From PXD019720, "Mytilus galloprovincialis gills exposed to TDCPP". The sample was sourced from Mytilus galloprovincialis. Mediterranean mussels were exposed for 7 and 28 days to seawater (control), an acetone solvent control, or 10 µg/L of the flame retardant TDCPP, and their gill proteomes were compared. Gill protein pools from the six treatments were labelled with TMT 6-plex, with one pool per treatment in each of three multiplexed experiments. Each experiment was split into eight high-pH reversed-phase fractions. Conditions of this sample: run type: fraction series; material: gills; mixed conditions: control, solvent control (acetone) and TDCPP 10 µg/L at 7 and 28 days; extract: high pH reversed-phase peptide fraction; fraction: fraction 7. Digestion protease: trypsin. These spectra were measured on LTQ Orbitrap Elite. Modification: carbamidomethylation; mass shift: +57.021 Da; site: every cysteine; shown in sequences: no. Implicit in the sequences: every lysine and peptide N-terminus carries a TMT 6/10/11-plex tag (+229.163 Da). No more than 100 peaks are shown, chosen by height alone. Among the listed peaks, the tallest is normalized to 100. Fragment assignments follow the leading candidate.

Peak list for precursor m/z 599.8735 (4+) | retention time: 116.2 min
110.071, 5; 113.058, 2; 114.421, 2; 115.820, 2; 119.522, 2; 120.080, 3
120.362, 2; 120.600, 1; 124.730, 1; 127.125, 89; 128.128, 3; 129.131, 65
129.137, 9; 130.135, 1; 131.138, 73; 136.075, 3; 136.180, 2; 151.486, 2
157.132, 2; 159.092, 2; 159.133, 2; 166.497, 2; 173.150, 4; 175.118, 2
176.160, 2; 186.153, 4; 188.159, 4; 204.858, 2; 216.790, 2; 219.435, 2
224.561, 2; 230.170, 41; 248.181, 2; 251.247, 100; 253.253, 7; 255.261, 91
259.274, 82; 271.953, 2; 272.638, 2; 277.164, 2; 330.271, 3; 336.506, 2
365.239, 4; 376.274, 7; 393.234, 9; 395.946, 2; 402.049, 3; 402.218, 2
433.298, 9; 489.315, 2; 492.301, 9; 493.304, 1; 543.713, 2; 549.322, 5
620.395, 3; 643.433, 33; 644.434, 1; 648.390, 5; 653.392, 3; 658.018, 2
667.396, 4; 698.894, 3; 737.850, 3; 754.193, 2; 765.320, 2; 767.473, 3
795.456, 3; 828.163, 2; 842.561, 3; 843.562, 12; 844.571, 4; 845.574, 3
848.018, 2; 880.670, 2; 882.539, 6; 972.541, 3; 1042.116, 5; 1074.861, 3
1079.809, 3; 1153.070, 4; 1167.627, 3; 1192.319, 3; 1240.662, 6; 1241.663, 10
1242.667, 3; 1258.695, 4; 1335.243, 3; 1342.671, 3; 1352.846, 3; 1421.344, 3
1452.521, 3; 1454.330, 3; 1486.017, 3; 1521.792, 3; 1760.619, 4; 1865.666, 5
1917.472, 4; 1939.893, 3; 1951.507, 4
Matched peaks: 376.274 y1 | 433.298 y2 | 643.433 y4 | 393.234 b1 | 492.301 b2 | 549.322 b3 | 648.390 b4 | 795.456 b5 | 698.894 b8²⁺ | 365.239 a1 | 620.395 a4 | 120.080 imm(F) | 136.075 imm(Y) | 230.170 tag ion | 127.125 reporter ion | 128.128 reporter ion | 129.131 reporter ion | 129.137 reporter ion | 130.135 reporter ion | 131.138 reporter ion | 493.304 b2 13C | 644.434 y4 13C
Candidates, best first:
1. YVGVFKEDKPLGK (90%)
Modifications: only the fixed ones | Molecular formula: C102[13C]16H190N20[15N]4O27 | Theoretical neutral mass: 2395.4650 Da | Precursor error: -0.1 ppm | Protein: Radial spoke head 1 homolog (MGAL_10B001811, A0A8B6D4J4) | Organism: Mytilus galloprovincialis | Neutral mass: 2395.465 Da